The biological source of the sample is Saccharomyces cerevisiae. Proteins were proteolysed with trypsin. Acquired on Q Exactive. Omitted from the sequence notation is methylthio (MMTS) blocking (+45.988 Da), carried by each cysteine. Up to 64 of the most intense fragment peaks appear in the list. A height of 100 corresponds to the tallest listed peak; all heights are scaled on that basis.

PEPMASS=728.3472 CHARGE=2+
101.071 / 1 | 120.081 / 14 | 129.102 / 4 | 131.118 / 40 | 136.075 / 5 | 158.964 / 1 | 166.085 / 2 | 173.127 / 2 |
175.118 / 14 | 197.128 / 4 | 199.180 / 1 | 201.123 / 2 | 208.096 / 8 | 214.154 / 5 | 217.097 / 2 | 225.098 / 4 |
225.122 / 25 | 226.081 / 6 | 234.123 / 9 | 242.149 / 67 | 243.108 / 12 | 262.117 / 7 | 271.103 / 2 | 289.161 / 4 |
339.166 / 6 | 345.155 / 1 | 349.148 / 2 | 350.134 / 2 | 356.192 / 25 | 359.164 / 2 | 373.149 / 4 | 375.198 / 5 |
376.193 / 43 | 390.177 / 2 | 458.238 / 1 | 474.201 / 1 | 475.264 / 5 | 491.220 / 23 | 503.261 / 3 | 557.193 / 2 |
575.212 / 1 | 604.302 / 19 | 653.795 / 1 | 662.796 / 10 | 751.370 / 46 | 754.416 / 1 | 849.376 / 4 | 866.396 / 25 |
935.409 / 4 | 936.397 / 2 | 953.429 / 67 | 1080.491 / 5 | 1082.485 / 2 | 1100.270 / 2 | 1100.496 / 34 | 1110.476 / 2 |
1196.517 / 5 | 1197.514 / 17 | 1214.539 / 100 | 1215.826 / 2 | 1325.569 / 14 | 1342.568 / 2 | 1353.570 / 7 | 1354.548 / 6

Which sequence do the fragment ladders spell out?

Given a precursor m/z of 728.3472 and a charge of 2+, the neutral mass equals 1454.680 Da.

y series read C-terminus first; origin at water plus a proton (19.018):
y1 175.118: +156.100 = R
y2 289.161: +114.043 = N
y3 376.193: +87.032 = S
y4 491.220: +115.027 = D
y5 604.302: +113.082 = L/I
y6 751.370: +147.068 = F
y7 866.396: +115.026 = D
y8 953.429: +87.033 = S
y9 1100.496: +147.067 = F
y10 1214.539: +114.043 = N
From the end of the y ladder to the whole peptide (MH+): 241.15 = a gap consistent with L/I + Q

b series from the N-terminal end, starting value H+ (1.007):
b2 242.149: +241.142 = a gap consistent with L/I + Q
b3 356.192: +114.043 = N
b4 503.261: +147.069 = F
b ion 1080.491: +577.230 = an unresolved gap
Beyond the last b ion, up to the whole peptide (MH+, less water): 357.19 = an unresolved gap

From these steps alone: [241.142]NFSDFLDSNR. Read L as L or I.

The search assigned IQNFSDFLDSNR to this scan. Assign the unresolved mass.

IQ weighs 241.143, for the gap of 241.142.
The peptide's calculated mass is 1454.679 Da.

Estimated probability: 0.99
Assigned peaks: 101.071 = immonium Q, 120.081 = immonium F, 175.118 = y1, 214.154 = a2, 225.122 = b2-NH3, 234.123 = int(NF-CO), 242.149 = b2, 243.108 = int(QN), 262.117 = int(NF), 289.161 = y2, 339.166 = b3-NH3, 349.148 = int(NFS), 350.134 = int(FSD), 356.192 = b3, 359.164 = y3-NH3, 376.193 = y3, 390.177 = int(QNF), 475.264 = a4, 491.220 = y4, 503.261 = b4, 604.302 = y5, 662.796 = y11-H2O(2+), 751.370 = y6, 849.376 = y7-NH3, 866.396 = y7, 936.397 = y8-NH3, 953.429 = y8, 1080.491 = b9, 1082.485 = y9-H2O, 1100.496 = y9, 1197.514 = y10-NH3, 1214.539 = y10, 1325.569 = y11-NH3